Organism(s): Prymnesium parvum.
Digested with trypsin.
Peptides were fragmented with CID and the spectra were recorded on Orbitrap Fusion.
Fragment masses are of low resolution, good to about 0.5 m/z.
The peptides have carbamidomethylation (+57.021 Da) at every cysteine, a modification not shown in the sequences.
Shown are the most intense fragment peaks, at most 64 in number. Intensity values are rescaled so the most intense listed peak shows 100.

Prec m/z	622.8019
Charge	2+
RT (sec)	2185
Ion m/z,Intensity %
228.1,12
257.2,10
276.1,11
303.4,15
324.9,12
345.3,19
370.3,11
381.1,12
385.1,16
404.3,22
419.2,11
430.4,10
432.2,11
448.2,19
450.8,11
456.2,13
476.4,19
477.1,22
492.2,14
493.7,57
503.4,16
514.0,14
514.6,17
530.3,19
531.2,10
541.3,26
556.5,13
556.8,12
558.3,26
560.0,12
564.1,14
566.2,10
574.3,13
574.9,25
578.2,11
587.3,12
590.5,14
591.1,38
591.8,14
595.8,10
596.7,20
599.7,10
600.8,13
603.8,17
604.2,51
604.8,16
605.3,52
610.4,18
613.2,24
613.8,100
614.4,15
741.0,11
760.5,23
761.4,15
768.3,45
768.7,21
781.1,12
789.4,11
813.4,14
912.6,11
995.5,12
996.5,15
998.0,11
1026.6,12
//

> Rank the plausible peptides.
1. AM(ox)GGGSPPAVSAAR (confidence 0.98)

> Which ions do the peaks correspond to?
mz,ion
404.3,y4
503.4,y5
768.3,y8
912.6,y10
1026.6,y12
514.0,y12^2+
276.1,b3
477.1,b6
228.1,y2-H2O
574.3,y6 or b7
613.8,precursor-H2O^2+